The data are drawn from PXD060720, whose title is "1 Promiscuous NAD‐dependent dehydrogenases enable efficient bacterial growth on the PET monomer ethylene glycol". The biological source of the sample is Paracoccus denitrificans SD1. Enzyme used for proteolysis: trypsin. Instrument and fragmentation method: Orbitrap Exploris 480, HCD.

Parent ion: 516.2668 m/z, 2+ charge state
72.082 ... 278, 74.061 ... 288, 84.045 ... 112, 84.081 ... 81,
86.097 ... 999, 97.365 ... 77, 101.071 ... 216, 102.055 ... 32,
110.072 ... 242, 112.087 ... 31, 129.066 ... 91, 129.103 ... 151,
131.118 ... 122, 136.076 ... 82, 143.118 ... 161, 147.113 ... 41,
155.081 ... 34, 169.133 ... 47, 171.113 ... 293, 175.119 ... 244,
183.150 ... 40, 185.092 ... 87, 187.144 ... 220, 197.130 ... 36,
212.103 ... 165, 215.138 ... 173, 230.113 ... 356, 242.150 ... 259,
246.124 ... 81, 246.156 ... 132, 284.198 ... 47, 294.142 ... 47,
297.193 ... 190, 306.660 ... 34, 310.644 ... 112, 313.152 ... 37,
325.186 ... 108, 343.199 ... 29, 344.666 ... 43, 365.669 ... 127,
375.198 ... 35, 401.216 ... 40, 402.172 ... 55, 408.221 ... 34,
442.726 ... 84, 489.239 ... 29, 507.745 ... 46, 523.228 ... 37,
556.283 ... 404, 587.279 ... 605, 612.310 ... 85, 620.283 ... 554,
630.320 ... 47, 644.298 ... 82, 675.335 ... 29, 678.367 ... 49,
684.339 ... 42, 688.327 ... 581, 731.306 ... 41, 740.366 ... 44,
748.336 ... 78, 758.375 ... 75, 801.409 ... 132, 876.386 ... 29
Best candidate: AVIQPGGSM(ox)R
Posterior probability: 0.95
Modifications: oxidation on M9
Molecular formula: C42H74N14O14S
Theoretical neutral mass: 1030.5230 Da
Precursor mass error: -3.8 ppm
Explained intensity: 43%
Cleavages seen: 5 of 9
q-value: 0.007
Protein match: Bifunctional purine biosynthesis protein PurH (purH, A1B5K8)
Order not fixed by the main ion series: A1-V2, G6-M9
Explained peaks:
175.12 y1
523.23 y5
620.28 y6
310.64 y6 2+
748.34 y7
171.11 b2
284.20 b3
556.28 y6-CH4SO
684.34 y7-CH4SO
731.31 y7-NH3
365.67 y7-H2O 2+
143.12 a2
212.10 PGG internal
72.08 imm. V
84.05 imm. Q-NH3
86.10 imm. L/I
101.07 imm. Q
112.09 imm. R-NH3